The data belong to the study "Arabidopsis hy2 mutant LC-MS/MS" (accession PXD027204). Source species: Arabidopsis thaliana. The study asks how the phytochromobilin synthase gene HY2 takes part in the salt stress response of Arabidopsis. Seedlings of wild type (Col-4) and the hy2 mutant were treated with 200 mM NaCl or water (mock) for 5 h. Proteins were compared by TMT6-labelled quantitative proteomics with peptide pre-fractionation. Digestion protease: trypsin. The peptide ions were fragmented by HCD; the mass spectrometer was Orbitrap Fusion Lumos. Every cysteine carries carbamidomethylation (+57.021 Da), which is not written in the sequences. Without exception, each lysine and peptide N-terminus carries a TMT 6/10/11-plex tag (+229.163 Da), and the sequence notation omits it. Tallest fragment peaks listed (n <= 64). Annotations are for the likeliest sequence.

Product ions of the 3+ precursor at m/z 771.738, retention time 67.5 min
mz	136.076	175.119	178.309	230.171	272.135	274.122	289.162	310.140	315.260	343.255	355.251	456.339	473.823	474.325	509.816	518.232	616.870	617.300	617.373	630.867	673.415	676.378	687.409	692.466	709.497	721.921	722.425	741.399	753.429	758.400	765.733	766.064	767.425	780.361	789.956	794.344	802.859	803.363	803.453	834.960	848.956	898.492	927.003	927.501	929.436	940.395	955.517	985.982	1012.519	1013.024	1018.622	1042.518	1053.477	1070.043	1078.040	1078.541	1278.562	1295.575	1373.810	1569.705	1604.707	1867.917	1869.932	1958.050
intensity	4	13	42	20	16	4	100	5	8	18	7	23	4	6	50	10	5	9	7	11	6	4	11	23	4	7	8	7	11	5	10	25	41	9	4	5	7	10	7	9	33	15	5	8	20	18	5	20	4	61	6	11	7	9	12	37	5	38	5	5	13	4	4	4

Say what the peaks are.
175.12 → y1+ +R
289.16 → y2+ +N
518.23 → y5+ +GGD
617.30 → y6+ +V
780.36 → y7+ +Y
940.40 → y8+ +C
1053.48 → y9+ +L
1295.58 → y11+ +NQ
1604.71 → y14+ +PPD
802.86 → y14++
929.44 → y16++ +PR
985.98 → y17++ +L
343.26 → b1+ +I
456.34 → b2+ +L
709.50 → b4+ +PR
355.25 → b4++
1018.62 → b7+ +PPD
509.82 → b7++
630.87 → b9++ +NQ
1373.81 → b10+ +L
687.41 → b10++
767.43 → b11++ +C
848.96 → b12++ +Y
898.49 → b13++ +V
927.00 → b14++ +G
955.52 → b15++ +G
1013.02 → b16++ +D
1070.04 → b17++ +N
272.14 → y2-NH3+
1278.56 → y11-NH3+
794.34 → y14-NH3++
692.47 → b4-NH3+
315.26 → a1+
765.73 → p-H2O+++
766.06 → p-NH3+++
274.12 → int(LC)
310.14 → int(PPD)
136.08 → immonium Y
230.17 → tag ion
803.36 → y14++ iso1
927.50 → b14++ iso1

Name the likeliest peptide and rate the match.
ILPRPPDNQLCYVGGDNR - 0.99

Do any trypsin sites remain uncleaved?
Zero.

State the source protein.
AT4g05150/C17L7_70 (At4g05150, Q940N7), residues 69 to 86 (other genes whose proteins hold it: 3).